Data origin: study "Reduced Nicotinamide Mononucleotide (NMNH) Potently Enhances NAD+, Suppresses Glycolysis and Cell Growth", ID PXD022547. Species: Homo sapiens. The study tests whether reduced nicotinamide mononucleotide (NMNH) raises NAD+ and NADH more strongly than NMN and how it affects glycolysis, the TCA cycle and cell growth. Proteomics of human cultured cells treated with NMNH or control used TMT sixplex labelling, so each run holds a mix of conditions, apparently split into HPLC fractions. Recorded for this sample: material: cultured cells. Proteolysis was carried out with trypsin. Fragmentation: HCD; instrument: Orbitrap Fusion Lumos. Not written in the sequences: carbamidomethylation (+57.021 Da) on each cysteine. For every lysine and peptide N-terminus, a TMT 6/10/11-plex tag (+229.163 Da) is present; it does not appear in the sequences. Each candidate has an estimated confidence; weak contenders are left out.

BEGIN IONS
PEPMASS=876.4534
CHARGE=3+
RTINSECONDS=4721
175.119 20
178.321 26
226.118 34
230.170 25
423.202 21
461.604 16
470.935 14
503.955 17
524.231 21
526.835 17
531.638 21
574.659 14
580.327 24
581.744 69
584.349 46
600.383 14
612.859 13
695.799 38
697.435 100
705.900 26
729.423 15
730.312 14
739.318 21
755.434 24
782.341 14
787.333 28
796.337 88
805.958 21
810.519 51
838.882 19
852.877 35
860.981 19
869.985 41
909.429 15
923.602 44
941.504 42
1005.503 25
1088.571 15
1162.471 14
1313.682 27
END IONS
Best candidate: DRDNDSDDVESNLLLPAGIALR, probability 0.99
Error: -0.7 ppm; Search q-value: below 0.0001; Protein: Myoferlin (MYOF, Q9NZM1); Residues: 335-356; Protein's organism: Homo sapiens; Precursor neutral mass: 2626.338 Da; Order taken from the database: D1-D5, S6-D7, V9-E10, A17-L21
Fragment assignments:
y1: 175.119
PAG internal: 226.118
intact tag: 230.170
b5^2: 423.202
b7^2: 524.231
b8^2: 581.744
y6: 600.383
b10^2: 695.799
y7: 697.435
b11-H2O^2: 730.312
b11^2: 739.318
b12-H2O^2: 787.333
b12^2: 796.337
y8: 810.519
b13^2: 852.877
b14^2: 909.429
y9: 923.602
b8: 1162.471